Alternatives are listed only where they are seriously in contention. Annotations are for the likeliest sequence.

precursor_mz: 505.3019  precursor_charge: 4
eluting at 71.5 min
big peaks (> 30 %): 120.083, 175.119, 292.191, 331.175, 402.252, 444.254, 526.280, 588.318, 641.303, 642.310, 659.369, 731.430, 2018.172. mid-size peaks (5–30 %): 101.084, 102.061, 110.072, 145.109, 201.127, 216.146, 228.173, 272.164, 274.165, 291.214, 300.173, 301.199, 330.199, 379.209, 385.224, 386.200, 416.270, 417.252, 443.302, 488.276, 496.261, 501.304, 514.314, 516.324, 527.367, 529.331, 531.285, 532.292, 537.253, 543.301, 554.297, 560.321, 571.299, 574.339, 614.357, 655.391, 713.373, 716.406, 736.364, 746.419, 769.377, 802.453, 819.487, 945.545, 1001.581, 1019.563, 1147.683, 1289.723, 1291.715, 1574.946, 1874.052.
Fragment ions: y1 at 175.12, y6 at 819.49, y8 at 1019.56, y11 2+ at 731.43, y12 at 1574.95, b1 at 216.15, b2 at 331.18, b3 at 444.25, b5 at 614.36, y3-H2O at 385.22, y3-NH3 at 386.20, y6-NH3 at 802.45, a3 at 416.27, int. SGK[iTRAQ4plex]V at 516.32, whole tag at 145.11
Interpretation: [iTRAQ4plex]-ADIIGIK[iTRAQ4plex]EASGK[iTRAQ4plex]VER (confidence 99%)
Elemental formula: C80[13C]9H156N23[15N]3O26 | Theoretical neutral mass: 2017.1897 Da | Mass error: -5.5 ppm | Bonds covered: 8 of 14 | Protein: 4-hydroxy-tetrahydrodipicolinate synthase (dapA, B5ELM5) | Measured neutral mass: 2017.178 Da | Residues whose order the peaks leave open: I6-K7, E8-A9, S10-E14

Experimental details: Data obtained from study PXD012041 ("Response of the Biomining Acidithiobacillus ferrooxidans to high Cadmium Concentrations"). The sample was prepared from Acidithiobacillus ferrooxidans ATCC 53993. Experimental condition: strain: ATCC 53993; material: cells; itraq mix: control (114), adapted to 100 mM CdSO4 (115), 60 min shock in 75 mM CdSO4 (116). The proteins had been digested by trypsin. Spectra were acquired on TripleTOF 5600.